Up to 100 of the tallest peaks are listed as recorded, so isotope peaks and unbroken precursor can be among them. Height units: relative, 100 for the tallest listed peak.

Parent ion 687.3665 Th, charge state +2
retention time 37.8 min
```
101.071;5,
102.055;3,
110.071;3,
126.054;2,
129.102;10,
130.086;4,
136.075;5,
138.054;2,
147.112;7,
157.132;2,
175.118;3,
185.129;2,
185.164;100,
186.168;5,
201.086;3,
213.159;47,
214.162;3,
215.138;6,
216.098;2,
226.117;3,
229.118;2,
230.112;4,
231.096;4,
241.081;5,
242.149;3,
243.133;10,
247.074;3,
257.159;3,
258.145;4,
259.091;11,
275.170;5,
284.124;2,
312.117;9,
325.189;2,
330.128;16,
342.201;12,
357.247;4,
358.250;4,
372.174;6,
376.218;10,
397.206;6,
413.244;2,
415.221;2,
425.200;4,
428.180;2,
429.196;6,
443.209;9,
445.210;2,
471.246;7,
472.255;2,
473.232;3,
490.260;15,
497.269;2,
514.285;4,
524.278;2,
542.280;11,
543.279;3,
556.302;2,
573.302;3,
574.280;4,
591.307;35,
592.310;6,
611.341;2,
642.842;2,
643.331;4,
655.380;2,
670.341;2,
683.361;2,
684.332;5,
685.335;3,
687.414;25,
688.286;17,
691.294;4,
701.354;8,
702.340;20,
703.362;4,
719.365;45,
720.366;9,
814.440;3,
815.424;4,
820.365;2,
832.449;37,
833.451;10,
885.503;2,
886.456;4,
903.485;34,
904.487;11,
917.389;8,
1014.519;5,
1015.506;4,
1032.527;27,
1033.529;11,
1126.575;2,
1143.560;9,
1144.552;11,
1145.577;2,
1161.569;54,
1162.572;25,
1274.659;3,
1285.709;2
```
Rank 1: VIEEAIQTNTQK
Estimated confidence: 0.99
Theoretical neutral mass: 1372.7198 Da
Precursor error: -1.0 ppm
Matched intensity: 82%
Bond coverage: 11 of 11
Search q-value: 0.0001
Protein: PilZ domain-containing protein (VC_2344, Q9KPM3)
Location: 247-258
Measured neutral mass: 1372.718 Da
Order taken from the database: none
Peaks accounted for: {"101.071": "immonium Q", "102.055": "immonium E", "129.102": "y1-H2O", "130.086": "y1-NH3", "147.112": "y1", "157.132": "internal-AI-CO", "185.129": "internal-AI", "185.164": "a2", "186.168": "a2 isotope", "201.086": "internal-EA", "213.159": "b2", "214.162": "b2 isotope", "215.138": "internal-IE-CO", "216.098": "internal-TN", "230.112": "internal-QT", "231.096": "internal-EE-CO", "241.081": "internal-EE-H2O", "242.149": "internal-IQ", "243.133": "internal-IE", "257.159": "y2-H2O", "258.145": "y2-NH3", "259.091": "internal-EE", "275.170": "y2", "312.117": "internal-EEA-H2O", "330.128": "internal-EEA", "342.201": "b3", "372.174": "internal-IEE", "376.218": "y3", "443.209": "internal-IEEA", "471.246": "b4", "473.232": "y4-NH3", "490.260": "y4", "514.285": "a5", "542.280": "b5", "543.279": "b5 isotope", "573.302": "y5-H2O", "574.280": "y5-NH3", "591.307": "y5", "592.310": "y5 isotope", "701.354": "y6-H2O", "702.340": "y6-NH3", "719.365": "y6", "720.366": "y6 isotope", "814.440": "y7-H2O", "815.424": "y7-NH3", "832.449": "y7", "833.451": "y7 isotope", "886.456": "y8-NH3", "903.485": "y8", "904.487": "y8 isotope", "1014.519": "y9-H2O", "1015.506": "y9-NH3", "1032.527": "y9", "1033.529": "y9 isotope", "1143.560": "y10-H2O", "1144.552": "y10-NH3", "1161.569": "y10", "1162.572": "y10 isotope", "1274.659": "y11"}

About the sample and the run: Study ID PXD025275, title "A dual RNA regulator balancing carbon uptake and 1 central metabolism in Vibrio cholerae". The sample was obtained from Vibrio cholerae O1 biovar El Tor str. N16961. Conditions of this sample: material: cell lysate immunoprecipitate; genotype: wild type with SPA-tagged vcdP over-expression plasmid; treatment: anti-FLAG pull-down; medium: LB; time: mid-log phase. The digest was prepared with trypsin. Instrument: Q Exactive Plus; fragmentation: HCD.